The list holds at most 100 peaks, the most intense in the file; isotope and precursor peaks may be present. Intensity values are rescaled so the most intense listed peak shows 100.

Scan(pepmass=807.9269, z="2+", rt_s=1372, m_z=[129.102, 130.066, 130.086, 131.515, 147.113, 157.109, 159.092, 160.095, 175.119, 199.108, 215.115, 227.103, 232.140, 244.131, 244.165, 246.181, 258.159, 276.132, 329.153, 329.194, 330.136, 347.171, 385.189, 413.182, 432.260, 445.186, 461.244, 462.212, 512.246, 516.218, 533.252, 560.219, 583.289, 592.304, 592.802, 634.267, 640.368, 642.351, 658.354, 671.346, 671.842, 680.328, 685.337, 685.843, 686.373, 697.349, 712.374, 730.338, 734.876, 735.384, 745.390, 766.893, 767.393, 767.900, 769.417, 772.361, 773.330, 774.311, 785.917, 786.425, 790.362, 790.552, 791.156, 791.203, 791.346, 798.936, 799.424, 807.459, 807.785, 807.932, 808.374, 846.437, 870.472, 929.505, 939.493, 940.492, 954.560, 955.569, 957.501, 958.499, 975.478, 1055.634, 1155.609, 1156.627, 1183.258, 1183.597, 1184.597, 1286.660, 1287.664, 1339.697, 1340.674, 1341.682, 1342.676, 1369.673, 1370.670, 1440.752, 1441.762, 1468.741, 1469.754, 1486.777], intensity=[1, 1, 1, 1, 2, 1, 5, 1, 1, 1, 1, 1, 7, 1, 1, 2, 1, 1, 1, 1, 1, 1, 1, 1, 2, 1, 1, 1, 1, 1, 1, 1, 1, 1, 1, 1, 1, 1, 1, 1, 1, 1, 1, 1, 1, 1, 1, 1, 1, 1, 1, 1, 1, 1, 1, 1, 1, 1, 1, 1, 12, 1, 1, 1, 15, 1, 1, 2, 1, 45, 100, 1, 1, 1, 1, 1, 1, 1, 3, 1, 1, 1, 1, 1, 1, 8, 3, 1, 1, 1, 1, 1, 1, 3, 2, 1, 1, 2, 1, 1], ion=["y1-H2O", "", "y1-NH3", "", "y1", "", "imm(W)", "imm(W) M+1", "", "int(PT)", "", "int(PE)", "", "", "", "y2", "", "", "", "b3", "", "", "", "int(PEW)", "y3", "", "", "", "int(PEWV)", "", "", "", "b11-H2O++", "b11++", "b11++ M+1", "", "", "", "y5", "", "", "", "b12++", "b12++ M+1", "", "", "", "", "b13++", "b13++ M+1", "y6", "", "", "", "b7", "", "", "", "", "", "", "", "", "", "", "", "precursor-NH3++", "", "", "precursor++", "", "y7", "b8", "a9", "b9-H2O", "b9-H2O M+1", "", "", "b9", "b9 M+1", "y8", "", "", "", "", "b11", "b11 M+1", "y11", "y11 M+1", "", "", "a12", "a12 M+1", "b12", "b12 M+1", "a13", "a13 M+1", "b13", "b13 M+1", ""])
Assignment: ATRPTLETSPEWVK, probability 99%
Molecular formula: C72H115N19O23; Monoisotopic mass: 1613.8413 Da; Precursor mass error: -1.3 ppm; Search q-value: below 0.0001; From protein: ATPase associated with various cellular activities AAA_3 (Amuc_2119, B2UPQ0); Protein's organism: Akkermansia muciniphila; Order not shown by the fragments: A1-R3, P4-L6, P10-E11

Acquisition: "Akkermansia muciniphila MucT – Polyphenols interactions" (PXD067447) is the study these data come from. Sample source (organism): Akkermansia muciniphila ATCC BAA-835. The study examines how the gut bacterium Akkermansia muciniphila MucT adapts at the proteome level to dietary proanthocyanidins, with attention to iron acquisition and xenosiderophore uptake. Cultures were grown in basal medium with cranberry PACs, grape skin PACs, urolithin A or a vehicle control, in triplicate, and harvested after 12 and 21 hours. Cleaved with trypsin. These are HCD spectra acquired on Orbitrap Exploris 480.